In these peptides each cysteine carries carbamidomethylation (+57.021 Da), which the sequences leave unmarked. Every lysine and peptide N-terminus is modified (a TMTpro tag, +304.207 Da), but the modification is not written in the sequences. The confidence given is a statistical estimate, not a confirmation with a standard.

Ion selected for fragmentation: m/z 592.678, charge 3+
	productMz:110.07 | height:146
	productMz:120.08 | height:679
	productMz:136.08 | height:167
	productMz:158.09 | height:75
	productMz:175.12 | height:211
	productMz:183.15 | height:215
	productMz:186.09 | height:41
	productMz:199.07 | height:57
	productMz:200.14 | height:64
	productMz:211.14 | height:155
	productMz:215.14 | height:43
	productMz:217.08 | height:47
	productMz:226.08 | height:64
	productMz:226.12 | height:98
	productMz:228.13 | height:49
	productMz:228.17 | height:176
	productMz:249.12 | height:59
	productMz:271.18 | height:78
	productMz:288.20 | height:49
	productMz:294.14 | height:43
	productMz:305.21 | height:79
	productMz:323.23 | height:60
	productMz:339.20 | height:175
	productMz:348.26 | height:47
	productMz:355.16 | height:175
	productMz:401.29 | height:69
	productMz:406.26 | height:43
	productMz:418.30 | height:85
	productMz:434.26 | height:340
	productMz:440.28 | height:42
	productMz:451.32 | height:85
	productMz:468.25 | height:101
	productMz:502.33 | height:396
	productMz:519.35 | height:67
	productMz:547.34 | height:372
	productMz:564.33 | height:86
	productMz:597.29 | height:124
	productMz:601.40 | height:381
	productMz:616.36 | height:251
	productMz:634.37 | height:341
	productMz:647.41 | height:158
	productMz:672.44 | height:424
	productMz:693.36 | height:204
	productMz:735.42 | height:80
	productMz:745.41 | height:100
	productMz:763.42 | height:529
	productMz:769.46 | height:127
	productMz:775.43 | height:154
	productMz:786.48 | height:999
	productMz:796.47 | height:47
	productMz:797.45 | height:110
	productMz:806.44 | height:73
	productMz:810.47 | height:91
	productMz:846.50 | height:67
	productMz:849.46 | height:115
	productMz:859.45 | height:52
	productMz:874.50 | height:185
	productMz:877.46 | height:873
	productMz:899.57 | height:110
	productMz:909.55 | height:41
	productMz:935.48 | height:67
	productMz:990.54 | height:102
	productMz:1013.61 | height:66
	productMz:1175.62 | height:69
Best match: ELSENINAVTLLR [confident, 99%]
Mods: only the fixed ones
Intensity explained: 63%
Backbone bonds with an ion: 12 of 12
Protein match: Golgin subfamily A member 4 (Golga4, Q5U4E6)
Species: Rattus norvegicus
Identified fragments: y1-NH3 = 158.09, y1 = 175.12, NA internal = 186.09, SE-H2O internal = 199.07, NI-CO internal = 200.14, TL internal = 215.14, SE internal = 217.08, NI internal = 228.13, y2-NH3 = 271.18, y2 = 288.20, intact tag = 305.21, y3 = 401.29, a1 = 406.26, b1 = 434.26, y4 = 502.33, a2 = 519.35, b2 = 547.34, y5 = 601.40, b3-H2O = 616.36, b3 = 634.37, y6 = 672.44, a4 = 735.42, b4-H2O = 745.41, b4 = 763.42, y7-NH3 = 769.46, y7 = 786.48, a5 = 849.46, b5-H2O = 859.45, b5 = 877.46, y8 = 899.57, b6 = 990.54, y9 = 1013.61, b8 = 1175.62

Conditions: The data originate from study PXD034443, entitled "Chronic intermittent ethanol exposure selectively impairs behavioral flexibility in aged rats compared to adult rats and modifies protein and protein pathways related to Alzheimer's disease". The sample derives from Rattus norvegicus. Experimental condition: material: hippocampus; time: aged (70 weeks old at start); tmt mix: ethanol gavage and water gavage rats; fraction: 2. The peptides come from proteins digested with trypsin. Instrument of acquisition: Q Exactive HF.